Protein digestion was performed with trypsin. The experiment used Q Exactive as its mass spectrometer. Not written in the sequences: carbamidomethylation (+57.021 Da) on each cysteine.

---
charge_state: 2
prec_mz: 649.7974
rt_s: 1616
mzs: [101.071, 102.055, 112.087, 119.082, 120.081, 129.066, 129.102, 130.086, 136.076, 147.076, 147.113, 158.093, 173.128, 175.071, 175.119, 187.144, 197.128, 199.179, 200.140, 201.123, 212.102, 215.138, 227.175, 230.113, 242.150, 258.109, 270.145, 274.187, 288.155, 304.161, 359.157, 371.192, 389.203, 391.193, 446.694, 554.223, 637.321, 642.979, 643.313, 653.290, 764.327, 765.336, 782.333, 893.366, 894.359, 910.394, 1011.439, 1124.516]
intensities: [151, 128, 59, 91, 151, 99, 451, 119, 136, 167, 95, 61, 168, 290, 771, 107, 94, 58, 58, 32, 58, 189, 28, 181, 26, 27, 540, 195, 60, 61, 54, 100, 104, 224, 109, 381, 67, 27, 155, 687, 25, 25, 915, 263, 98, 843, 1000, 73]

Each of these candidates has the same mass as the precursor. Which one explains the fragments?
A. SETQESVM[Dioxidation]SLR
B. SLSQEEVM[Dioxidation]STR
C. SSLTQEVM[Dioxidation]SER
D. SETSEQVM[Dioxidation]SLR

The answer is C. b and y ions matched: 1 for A, 4 for B, 12 for C and 1 for D.

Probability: 0.90
What each peak is: 101.071 [imm(Q)] | 102.055 [imm(E)] | 112.087 [imm(R-NH3)] | 147.076 [a2] | 158.093 [y1-NH3] | 173.128 [int. SL-CO] | 175.071 [b2] | 175.119 [y1] | 187.144 [int. LT-CO] | 197.128 [int. LT-H2O] | 201.123 [int. SL] | 212.102 [int. TQ-H2O] | 215.138 [int. LT] | 230.113 [int. TQ] | 258.109 [int. QE] | 270.145 [b3-H2O] | 288.155 [b3] | 304.161 [y2] | 359.157 [int. TQE] | 371.192 [b4-H2O] | 389.203 [b4] | 391.193 [y3] | 446.694 [y7-H2O²⁺] | 554.223 [y4] | 653.290 [y5] | 764.327 [y6-H2O] | 765.336 [y6-H2O M+1] | 782.333 [y6] | 893.366 [y7-NH3] | 910.394 [y7] | 1011.439 [y8] | 1124.516 [y9]